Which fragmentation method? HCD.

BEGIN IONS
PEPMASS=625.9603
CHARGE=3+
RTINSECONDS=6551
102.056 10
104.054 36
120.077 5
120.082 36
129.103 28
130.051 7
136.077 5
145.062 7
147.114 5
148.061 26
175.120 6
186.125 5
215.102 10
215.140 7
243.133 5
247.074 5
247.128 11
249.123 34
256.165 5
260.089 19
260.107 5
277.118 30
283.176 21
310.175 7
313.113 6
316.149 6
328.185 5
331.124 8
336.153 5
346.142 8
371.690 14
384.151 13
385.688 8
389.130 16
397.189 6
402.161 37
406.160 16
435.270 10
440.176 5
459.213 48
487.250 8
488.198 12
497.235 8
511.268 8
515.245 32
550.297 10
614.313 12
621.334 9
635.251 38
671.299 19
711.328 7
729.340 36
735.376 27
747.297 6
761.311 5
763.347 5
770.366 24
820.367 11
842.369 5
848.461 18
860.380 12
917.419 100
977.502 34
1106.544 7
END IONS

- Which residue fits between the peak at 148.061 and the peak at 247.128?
  Delta = 99.067; match: valine (V) (residue mass 99.068).

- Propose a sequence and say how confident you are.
  SGDAAIVDMVPGKPMC[Carbamidomethyl]VE - high

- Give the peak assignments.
  148.06  y1
247.13  y2
635.25  y5
763.35  y6
820.37  y7
917.42  y8
459.21  y8^2+
145.06  b2
260.09  b3
331.12  b4
402.16  b5
515.25  b6
614.31  b7
729.34  b8
860.38  b9
130.05  y1-H2O
313.11  b4-H2O
384.15  b5-H2O
497.24  b6-H2O
711.33  b8-H2O
842.37  b9-H2O
487.25  a6
186.13  GK internal
215.10  VD internal
247.07  DM internal
256.17  AAI internal
260.11  C[Carbamidomethyl]V internal
283.18  PGK internal
328.19  IVD internal
346.14  VDM internal
389.13  PMC[Carbamidomethyl] internal
488.20  PMC[Carbamidomethyl]V internal
511.27  PGKPM internal
671.30  PGKPMC[Carbamidomethyl] internal
102.06  immonium E
104.05  immonium M

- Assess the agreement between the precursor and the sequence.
  The mass error is +0.8 ppm, as the calculated m/z is 625.9598.

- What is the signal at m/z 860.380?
  The signal at m/z 860.380 corresponds to b9, namely the first 9 residues (SGDAAIVDM), charge 1+.

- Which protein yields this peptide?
  Elongation factor 1-alpha 1 (EEF1A1, P68104), residues 396 to 413; it is shared, with other genes numbering 1.